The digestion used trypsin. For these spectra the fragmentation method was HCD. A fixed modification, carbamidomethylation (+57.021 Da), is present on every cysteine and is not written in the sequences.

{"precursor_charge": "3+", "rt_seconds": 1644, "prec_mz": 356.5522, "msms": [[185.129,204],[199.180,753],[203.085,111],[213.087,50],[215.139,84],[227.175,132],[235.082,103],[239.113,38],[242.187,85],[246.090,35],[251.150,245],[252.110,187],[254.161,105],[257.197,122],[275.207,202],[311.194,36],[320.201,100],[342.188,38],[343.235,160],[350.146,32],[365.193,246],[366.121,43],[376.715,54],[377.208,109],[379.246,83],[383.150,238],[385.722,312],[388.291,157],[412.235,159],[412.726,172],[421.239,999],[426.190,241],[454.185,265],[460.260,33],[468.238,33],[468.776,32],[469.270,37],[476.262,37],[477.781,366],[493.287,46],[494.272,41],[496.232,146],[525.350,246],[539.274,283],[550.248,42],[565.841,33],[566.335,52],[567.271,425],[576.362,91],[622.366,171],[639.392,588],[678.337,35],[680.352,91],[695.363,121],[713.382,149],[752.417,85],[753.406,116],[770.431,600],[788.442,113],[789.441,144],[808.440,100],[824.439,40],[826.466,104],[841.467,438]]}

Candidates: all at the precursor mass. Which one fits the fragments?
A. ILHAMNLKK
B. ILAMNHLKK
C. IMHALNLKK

Choice B, ILAMNHLKK.

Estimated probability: 99%
Ions assigned: 185.129 is int(LA), 199.180 is a2, 203.085 is int(AM), 227.175 is b2, 242.187 is int(LK), 246.090 is int(MN), 251.150 is int(HL), 252.110 is int(NH), 257.197 is y2-H2O, 275.207 is y2, 320.201 is y5++, 365.193 is int(NHL), 377.208 is y6-NH3++, 379.246 is int(HLK), 383.150 is int(MNH), 385.722 is y6++, 388.291 is y3, 412.726 is y7-NH3++, 421.239 is y7++, 454.185 is int(AMNH), 469.270 is y8-NH3++, 477.781 is y8++, 493.287 is int(NHLK), 496.232 is int(MNHL), 525.350 is y4, 622.366 is y5-NH3, 639.392 is y5, 680.352 is b6, 753.406 is y6-NH3, 770.431 is y6, 824.439 is y7-NH3, 841.467 is y7